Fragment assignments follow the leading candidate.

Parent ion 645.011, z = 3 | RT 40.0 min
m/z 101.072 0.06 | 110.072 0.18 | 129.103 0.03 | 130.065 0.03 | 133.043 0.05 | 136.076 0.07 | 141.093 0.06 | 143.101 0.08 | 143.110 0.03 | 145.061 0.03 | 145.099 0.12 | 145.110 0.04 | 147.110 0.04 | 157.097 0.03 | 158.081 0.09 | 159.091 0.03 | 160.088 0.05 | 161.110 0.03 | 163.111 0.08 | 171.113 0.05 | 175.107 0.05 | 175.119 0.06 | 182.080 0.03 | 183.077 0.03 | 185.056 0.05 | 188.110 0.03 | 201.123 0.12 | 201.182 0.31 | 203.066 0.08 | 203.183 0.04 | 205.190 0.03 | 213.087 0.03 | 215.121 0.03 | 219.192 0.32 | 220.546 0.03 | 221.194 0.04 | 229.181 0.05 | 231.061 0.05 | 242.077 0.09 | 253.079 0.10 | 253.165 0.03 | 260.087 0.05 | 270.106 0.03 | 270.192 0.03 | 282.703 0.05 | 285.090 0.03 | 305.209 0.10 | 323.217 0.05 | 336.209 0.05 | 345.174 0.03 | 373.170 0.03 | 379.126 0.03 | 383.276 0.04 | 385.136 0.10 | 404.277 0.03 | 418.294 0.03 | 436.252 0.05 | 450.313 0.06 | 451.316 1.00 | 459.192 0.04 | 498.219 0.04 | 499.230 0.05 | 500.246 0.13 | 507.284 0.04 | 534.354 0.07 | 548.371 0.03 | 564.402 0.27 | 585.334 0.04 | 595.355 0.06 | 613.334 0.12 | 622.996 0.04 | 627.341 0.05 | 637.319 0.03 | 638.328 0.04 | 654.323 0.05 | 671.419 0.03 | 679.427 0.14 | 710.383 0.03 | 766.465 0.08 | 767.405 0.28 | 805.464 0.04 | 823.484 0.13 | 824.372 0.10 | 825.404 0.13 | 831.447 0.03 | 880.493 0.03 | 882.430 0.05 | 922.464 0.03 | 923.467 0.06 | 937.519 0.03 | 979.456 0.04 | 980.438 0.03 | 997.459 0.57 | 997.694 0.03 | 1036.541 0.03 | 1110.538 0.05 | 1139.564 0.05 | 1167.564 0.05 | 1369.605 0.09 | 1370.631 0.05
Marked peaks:
y1+ +K[iTRAQ8plex]: 451.32
y2+ +I: 564.40
y2++: 282.70
y3+ +D: 679.43
y4+ +S: 766.47
y5+ +G: 823.48
b2+ +DD: 231.06
b4+ +IR: 500.25
b5+ +L: 613.33
b6+ +P: 710.38
b7+ +D: 825.40
b8+ +G: 882.43
b9+ +D: 997.46
b9++: 499.23
b10+ +L: 1110.54
b11+ +G: 1167.56
b13+ +SD: 1369.61
y5-H2O+: 805.46
b9-H2O+: 979.46
b9-NH3+: 980.44
a2+: 203.07
a5+: 585.33
a11+: 1139.56
int GS: 145.06
int LG: 171.11
int PD: 213.09
int GSD-H2O: 242.08
int GSD: 260.09
int PDG: 270.11
int IR: 270.19
int DLGS: 373.17
int IRL: 383.28
int PDGD: 385.14
int PDGDL: 498.22
Proposed sequence: DDIRLPDGDLGSDIK[iTRAQ8plex]
How sure: high, 99%
Molecular formula: C75[13C]7H137N22[15N]O30
Bonds covered: 12 of 14
Taxon: Penaeus vannamei
Measured neutral mass: 1932.011 Da

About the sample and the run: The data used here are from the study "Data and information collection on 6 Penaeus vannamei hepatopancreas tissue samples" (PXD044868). The sample was prepared from Penaeus vannamei. Sample details: material: hepatopancreas; treatment: white spot syndrome virus infection; time: 12 h post infection. The proteins were cleaved with trypsin. Data were collected on Q Exactive HF.